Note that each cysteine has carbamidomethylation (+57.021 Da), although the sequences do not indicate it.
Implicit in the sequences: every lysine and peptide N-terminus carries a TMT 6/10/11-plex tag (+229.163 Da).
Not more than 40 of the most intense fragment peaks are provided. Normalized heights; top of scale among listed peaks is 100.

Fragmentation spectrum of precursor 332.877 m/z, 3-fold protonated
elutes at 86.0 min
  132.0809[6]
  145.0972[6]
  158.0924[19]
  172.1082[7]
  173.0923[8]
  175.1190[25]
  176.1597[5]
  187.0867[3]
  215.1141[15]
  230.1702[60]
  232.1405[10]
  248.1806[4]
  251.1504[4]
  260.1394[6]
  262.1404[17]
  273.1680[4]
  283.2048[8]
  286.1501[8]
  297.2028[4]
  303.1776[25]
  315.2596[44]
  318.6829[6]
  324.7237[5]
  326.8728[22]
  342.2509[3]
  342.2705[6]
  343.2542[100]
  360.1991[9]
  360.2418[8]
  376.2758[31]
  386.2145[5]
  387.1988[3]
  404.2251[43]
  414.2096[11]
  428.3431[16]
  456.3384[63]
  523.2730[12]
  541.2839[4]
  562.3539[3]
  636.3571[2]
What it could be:
1) LLHTAGR (confidence 50%)
2) IIHTAGR (confidence 50%)
Observed mass: 995.609 Da
Identified fragments (first sequence): 175.1190 = y1, 232.1405 = y2, 303.1776 = y3, 404.2251 = y4, 541.2839 = y5, 343.2542 = b1, 456.3384 = b2, 297.2028 = b3++, 158.0924 = y1-NH3, 215.1141 = y2-NH3, 286.1501 = y3-NH3, 386.2145 = y4-H2O, 387.1988 = y4-NH3, 523.2730 = y5-H2O, 262.1404 = y5-H2O++, 636.3571 = y6-H2O, 318.6829 = y6-H2O++, 315.2596 = a1, 428.3431 = a2, 326.8728 = p-H2O+++, 145.0972 = int. TA-CO, 173.0923 = int. TA, 251.1504 = int. LH, 230.1702 = whole tag

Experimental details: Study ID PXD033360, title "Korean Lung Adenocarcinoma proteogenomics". Source species: Homo sapiens. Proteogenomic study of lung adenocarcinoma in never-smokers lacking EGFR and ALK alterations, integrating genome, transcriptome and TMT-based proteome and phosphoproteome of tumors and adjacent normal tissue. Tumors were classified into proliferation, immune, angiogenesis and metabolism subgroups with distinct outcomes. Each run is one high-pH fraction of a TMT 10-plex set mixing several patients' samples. Conditions of this sample: material: lung tissue; clinical group: never-smoker lung adenocarcinoma without EGFR or ALK alteration; extract: tryptic peptides, high-pH reversed-phase fraction, global proteome; fraction: 15. For digestion, trypsin was used. The peptide ions were fragmented by HCD; the mass spectrometer was Q Exactive.